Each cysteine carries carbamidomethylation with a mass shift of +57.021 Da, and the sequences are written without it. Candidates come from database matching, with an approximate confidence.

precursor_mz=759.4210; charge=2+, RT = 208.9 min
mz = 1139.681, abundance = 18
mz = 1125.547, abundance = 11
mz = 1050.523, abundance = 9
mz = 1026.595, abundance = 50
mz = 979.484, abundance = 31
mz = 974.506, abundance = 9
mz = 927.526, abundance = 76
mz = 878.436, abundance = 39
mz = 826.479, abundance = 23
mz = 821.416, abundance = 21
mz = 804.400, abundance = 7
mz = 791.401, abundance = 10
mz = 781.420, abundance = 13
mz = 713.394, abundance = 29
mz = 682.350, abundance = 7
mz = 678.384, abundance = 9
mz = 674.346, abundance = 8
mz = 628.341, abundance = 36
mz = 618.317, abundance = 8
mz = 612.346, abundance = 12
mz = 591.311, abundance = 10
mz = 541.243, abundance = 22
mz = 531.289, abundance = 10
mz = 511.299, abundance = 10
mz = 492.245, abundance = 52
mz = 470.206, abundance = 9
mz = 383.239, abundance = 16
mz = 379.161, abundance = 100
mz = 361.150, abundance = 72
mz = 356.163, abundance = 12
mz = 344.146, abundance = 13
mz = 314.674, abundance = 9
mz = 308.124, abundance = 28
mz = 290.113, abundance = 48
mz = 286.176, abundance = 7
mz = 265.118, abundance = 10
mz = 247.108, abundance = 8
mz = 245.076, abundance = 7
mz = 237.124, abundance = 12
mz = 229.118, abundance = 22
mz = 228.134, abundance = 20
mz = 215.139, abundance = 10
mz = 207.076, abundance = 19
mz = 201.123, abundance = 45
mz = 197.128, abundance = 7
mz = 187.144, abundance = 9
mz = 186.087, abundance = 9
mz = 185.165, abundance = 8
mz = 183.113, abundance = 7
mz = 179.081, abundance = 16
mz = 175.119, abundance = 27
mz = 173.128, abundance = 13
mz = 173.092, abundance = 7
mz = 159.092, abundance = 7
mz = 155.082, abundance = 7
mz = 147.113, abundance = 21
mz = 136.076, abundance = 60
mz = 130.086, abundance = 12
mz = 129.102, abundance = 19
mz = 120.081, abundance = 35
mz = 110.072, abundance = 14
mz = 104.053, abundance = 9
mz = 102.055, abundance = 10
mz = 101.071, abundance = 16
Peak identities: {"y1+ +K": 147.11, "y3+ +HV": 383.24, "y4+ +Q": 511.30, "y5+ +T": 612.35, "y6+ +T": 713.39, "y7+ +L": 826.48, "y8+ +T": 927.53, "y9+ +V": 1026.60, "y10+ +L": 1139.68, "b1+ +(+43.01)-Y": 207.08, "b2+ +T": 308.12, "b3+ +A": 379.16, "b4+ +L": 492.25, "b5+ +V": 591.31, "y1-H2O+": 129.10, "y1-NH3+": 130.09, "b2-H2O+": 290.11, "b3-H2O+": 361.15, "b6-H2O+": 674.35, "a1+": 179.08, "int TA-H2O": 155.08, "int TA": 173.09, "int VT-CO": 173.13, "int VT-H2O": 183.11, "int TL-CO": 187.14, "int TL-H2O": 197.13, "int VT": 201.12, "int TL": 215.14, "int TAL": 286.18, "immonium Q": 101.07, "immonium H": 110.07, "immonium Y": 136.08}
Suggested sequence: (+43.01)-YTALVTLTTQHVK
Reliability: very strong
Modified residues: carbamylation on the N-terminus
Matched intensity: 64%
Source protein: Microtubule-actin cross-linking factor 1, isoforms 1/2/3/4/5 (MACF1, Q9UPN3)
Protein's organism: Homo sapiens
Residues whose order the peaks leave open: H11-V12

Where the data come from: The sample originates from Homo sapiens. The sample: material: cell line; strain: KURAMOCHI. The digestion used trypsin. The experiment used HCD for fragmentation.